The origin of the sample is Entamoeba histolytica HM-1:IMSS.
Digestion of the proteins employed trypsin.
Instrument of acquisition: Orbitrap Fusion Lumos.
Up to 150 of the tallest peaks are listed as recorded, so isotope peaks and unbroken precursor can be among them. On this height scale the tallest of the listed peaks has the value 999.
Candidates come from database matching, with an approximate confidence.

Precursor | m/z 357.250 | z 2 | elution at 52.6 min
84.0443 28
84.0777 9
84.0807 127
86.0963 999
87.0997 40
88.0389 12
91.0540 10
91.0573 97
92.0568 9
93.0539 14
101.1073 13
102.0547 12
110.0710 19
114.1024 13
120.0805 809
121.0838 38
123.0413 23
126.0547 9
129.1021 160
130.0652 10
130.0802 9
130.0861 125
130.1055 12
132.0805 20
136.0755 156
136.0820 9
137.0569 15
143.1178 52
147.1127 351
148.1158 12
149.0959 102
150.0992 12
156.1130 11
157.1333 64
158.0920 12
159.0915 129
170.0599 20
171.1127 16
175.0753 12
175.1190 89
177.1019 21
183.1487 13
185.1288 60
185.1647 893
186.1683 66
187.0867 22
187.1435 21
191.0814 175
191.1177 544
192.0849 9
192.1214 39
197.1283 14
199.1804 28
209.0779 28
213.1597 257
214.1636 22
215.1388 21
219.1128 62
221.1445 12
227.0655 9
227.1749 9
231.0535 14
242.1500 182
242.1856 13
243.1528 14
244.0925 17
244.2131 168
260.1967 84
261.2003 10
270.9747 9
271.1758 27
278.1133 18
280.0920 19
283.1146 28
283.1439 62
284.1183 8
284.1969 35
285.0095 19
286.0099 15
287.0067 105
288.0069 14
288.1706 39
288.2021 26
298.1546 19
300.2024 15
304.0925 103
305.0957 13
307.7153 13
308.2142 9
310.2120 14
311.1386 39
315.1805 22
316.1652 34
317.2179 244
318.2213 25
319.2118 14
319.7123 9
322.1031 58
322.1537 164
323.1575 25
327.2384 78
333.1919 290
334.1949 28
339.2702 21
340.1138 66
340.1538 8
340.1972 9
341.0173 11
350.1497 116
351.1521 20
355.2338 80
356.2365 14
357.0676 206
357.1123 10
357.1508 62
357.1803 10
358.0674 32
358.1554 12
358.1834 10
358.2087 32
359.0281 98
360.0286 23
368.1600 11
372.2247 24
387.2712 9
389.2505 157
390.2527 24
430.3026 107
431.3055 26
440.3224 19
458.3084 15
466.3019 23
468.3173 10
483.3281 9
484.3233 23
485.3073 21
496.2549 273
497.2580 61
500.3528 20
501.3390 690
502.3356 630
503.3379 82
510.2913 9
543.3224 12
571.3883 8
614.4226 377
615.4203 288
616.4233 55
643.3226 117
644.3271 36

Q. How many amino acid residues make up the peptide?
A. Its length is 7 residues.

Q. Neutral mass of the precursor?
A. Taking the proton mass 1.00728 off the m/z and then multiplying by 2 gives 712.485 Da.

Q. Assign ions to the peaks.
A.
y1 +K	147.1127
y2 +L	260.1967
y3 +G	317.2179
y4 +I	430.3026
y5 +A	501.3390
y6 +L	614.4226
y6^2	307.7153
b2 +VL	213.1597
b3 +A	284.1969
y1-H2O	129.1021
y1-NH3	130.0861
y2-H2O	242.1856
a2	185.1647
internal-AIG	242.1500
internal-LAIG	355.2338
Imm-K-NH3	84.0807
Imm-L/I	86.0963
Imm-K	101.1073
Imm-L/I+i	87.0997
y1+i	148.1158
a2+i	186.1683
b2+i	214.1636
internal-AIG+i	243.1528
y2+i	261.2003
y6^2+i	308.2142
y3+i	318.2213
internal-LAIG+i	356.2365
y4+i	431.3055
y6+i	615.4203
y6+2i	616.4233

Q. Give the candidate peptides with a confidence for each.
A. {"VLAIGLK": "confident, 98%"}

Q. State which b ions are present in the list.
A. b2 and b3.

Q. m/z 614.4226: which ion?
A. Peak m/z 614.4226 -> y6: the last 6 residues (LAIGLK), charge 1+.

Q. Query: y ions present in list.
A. y1, y2, y3, y4, y5 and y6.